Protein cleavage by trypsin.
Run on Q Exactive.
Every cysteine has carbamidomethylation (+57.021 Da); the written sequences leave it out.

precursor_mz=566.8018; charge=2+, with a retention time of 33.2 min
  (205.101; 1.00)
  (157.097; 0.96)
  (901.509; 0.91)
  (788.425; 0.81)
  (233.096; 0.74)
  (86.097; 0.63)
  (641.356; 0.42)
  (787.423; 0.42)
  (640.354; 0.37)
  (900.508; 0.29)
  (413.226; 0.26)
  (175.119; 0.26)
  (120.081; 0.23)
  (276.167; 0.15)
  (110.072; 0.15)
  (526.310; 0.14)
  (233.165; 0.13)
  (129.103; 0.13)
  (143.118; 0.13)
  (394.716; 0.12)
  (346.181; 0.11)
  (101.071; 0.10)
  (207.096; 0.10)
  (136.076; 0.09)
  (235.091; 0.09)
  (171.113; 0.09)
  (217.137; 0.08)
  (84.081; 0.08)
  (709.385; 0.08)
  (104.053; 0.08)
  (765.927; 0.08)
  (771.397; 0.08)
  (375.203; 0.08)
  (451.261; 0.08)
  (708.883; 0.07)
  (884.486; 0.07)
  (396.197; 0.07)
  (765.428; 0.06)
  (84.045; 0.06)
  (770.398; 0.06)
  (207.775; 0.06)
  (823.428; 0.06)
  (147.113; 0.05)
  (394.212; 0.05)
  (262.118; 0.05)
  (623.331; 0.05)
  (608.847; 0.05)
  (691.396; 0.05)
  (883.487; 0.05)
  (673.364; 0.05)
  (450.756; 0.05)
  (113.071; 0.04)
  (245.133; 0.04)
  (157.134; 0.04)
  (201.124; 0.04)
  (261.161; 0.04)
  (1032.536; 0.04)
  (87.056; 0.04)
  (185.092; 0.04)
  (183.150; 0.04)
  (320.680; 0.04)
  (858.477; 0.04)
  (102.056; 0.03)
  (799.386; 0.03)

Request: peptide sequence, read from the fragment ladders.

The neutral mass of the precursor (m/z 566.8018, 2+) is 1131.589 Da.

For the y series, read from the C-terminus and start from water plus a proton (19.018):
y1 175.119: +156.101 = R
y2 276.167: +101.048 = T
y3 413.226: +137.059 = H
y4 526.310: +113.084 = L/I
y5 640.354: +114.044 = N
y6 787.423: +147.069 = F
y7 900.508: +113.085 = L/I
Last y ion to whole peptide (MH+): 232.09 = a gap that may be M + T (this step gives no order)

b ladder from the N-terminus, baseline proton = 1.007:
b2 233.096: +232.089 = a gap that may be M + T (this step gives no order)
b3 346.181: +113.085 = L/I

Sequence with mass gaps: [232.089 Da]LFNLHTR. Mass does not tell L from I, so L stands for either.

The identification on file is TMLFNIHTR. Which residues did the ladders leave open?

Gap 232.089 -> TM (232.088)
The whole peptide comes to 1131.586 Da, against 1131.589 measured.

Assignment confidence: very high, 99%
Annotated peaks:
86.097,imm(L/I)
87.056,imm(N)
104.053,imm(M)
110.072,imm(H)
120.081,imm(F)
175.119,y1
205.101,a2
217.137,int ML-CO
233.096,b2
233.165,int LF-CO
245.133,int ML
261.161,int LF
262.118,int FN
276.167,y2
320.680,y5(2+)
346.181,b3
375.203,int LFN
394.212,y6(2+)
396.197,y3-NH3
413.226,y3
450.756,y7(2+)
526.310,y4
623.331,y5-NH3
640.354,y5
770.398,y6-NH3
787.423,y6
883.487,y7-NH3
900.508,y7